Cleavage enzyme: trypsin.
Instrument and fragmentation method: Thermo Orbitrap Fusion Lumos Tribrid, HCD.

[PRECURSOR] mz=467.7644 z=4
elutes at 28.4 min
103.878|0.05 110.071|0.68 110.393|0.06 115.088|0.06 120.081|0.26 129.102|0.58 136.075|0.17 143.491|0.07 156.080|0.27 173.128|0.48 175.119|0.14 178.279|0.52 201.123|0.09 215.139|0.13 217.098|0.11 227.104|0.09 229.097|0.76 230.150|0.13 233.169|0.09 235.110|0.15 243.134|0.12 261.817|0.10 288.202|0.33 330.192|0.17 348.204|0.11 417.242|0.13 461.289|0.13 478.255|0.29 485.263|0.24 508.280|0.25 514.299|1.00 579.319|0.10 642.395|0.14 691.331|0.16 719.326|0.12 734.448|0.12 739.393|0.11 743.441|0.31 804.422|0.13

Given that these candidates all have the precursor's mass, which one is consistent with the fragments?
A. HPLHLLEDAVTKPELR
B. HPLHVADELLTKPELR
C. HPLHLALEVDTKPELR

A = HPLHLLEDAVTKPELR. Matches (b and y ions) = 11 for A, 9 for B and 9 for C.

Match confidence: 99%
Fragment matches: imm H = 110.071, int. VT-28 = 173.128, y1 = 175.119, int. VT = 201.123, int. PE = 227.104, int. TK = 230.150, b4^2 = 243.134, y2 = 288.202, b3-18 = 330.192, b3 = 348.204, y3 = 417.242, int. PLHL = 461.289, b8^2 = 478.255, b4 = 485.263, y4 = 514.299, y10^2 = 579.319, y5 = 642.395, y6 = 743.441